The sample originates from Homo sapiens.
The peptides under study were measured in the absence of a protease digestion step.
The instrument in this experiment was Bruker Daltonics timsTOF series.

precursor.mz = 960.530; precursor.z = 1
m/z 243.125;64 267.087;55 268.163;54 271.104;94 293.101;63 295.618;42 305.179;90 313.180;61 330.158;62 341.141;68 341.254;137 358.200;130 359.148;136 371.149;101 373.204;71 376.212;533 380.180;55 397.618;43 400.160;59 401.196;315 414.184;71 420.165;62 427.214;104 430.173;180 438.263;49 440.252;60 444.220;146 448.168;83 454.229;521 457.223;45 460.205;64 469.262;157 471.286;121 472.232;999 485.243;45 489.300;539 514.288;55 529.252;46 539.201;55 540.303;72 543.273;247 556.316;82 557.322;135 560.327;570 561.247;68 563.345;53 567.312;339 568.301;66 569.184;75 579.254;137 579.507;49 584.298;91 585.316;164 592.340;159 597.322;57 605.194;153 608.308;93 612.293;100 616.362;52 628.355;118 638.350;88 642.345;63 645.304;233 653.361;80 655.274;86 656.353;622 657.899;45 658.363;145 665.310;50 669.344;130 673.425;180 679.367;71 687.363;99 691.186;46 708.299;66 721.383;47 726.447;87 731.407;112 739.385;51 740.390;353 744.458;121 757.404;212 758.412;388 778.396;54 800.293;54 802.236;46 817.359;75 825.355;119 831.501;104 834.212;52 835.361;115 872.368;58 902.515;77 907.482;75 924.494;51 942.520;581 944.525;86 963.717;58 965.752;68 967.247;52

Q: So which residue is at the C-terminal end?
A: It is lysine (K).

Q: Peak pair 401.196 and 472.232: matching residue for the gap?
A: The separation is 71.036, consistent with alanine (A) at residue mass 71.037.

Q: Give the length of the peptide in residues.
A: 10 residues in total.

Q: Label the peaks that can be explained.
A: 472.232 -> b5+, 656.353 -> b7+, 942.520 -> parent-H2O+, 560.327 -> y6+, 489.300 -> y5+, 376.212 -> y4+, 454.229 -> b5-H2O+, 567.312 -> b6-H2O+, 401.196 -> b4+, 757.404 -> b8+, 673.425 -> y7+, 585.316 -> b6+, 557.322 -> a6+, 358.200 -> y4-H2O+, 744.458 -> y8+, 471.286 -> y5-H2O+, 628.355 -> a7+, 831.501 -> y9+, 305.179 -> y3+, 638.350 -> b7-H2O+, 726.447 -> y8-H2O+, 373.204 -> a4+, 739.385 -> b8-H2O+

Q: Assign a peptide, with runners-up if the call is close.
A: ESAIAIATGK (0.99)